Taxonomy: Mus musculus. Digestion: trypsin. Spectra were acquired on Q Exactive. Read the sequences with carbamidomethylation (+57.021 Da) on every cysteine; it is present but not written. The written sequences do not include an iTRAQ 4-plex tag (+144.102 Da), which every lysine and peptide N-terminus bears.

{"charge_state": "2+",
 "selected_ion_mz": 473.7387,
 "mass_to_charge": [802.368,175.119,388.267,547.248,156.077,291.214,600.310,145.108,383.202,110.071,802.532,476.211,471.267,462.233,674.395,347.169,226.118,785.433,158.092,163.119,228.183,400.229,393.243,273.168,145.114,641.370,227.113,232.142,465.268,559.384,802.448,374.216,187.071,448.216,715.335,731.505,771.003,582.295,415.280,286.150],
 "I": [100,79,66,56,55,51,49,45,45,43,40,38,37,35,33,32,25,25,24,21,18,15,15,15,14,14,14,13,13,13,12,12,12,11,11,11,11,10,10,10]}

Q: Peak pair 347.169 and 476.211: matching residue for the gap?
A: It works out to 129.042, which fits glutamate (E) (residue mass 129.043).

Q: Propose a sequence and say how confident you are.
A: SDEAPQR
Probability: 99%

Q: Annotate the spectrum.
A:
175.119: y1
547.248: b4
600.310: y5
145.108: intact tag
383.202: y3-NH3
476.211: b3
471.267: y4
347.169: b2
158.092: y1-NH3
400.229: y3
232.142: b1
448.216: a3
715.335: y6
582.295: y5-H2O
286.150: y2-NH3

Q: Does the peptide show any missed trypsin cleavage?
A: No, none.

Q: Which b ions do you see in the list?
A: b1, b2, b3 and b4.